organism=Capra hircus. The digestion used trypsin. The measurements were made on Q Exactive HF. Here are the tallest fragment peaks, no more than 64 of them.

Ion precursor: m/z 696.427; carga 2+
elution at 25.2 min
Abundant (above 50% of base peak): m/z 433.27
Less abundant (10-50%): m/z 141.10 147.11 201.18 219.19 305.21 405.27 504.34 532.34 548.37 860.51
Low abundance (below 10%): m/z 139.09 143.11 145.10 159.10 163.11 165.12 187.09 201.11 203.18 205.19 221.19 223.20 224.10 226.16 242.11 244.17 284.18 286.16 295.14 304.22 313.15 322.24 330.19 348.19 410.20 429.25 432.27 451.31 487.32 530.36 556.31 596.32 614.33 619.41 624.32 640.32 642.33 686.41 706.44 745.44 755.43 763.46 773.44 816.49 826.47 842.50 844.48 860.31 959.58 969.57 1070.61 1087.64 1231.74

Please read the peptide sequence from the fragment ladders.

The precursor appears at m/z 696.427 with charge 2+; its neutral mass is 1390.839 Da.

For the y series, read from the C-terminus and start from water plus a proton (19.018):
y1 451.31: +432.29 = K(+304.21)
y2 548.37: +97.06 = P
y3 619.41: +71.04 = A
y4 706.44: +87.03 = S
y5 763.46: +57.02 = G
y6 860.51: +97.05 = P
y7 959.58: +99.07 = V
Taking the last y ion from MH+ leaves 432.27 = Q with the terminal +304.21

Reading from the N-terminal end, the b series starts at a proton (1.007):
b1 433.27: +432.26 = Q with the terminal +304.21
b2 532.34: +99.07 = V
b4 686.41: +154.07 = a gap that may be G + P (this step gives no order)
b5 773.44: +87.03 = S
b6 844.48: +71.04 = A
What is left from the last b ion to MH+ less water: 529.36 = a gap that may be K(+304.21) + P (this step gives no order)

(itraq8)-QVPGSAPK(itraq8) matches; calculated mass 1390.839 Da.

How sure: confident
Peak assignments: 224.10 is PGS-H2O internal | 242.11 is PGS internal | 305.21 is tag ion | 313.15 is PGSA internal | 405.27 is a1 | 410.20 is PGSAP internal | 433.27 is b1 | 451.31 is y1 | 504.34 is a2 | 530.36 is y2-H2O | 532.34 is b2 | 548.37 is y2 | 619.41 is y3 | 686.41 is b4 | 706.44 is y4 | 745.44 is y5-H2O | 755.43 is b5-H2O | 763.46 is y5 | 773.44 is b5 | 816.49 is a6 | 826.47 is b6-H2O | 842.50 is y6-H2O | 844.48 is b6 | 860.51 is y6 | 959.58 is y7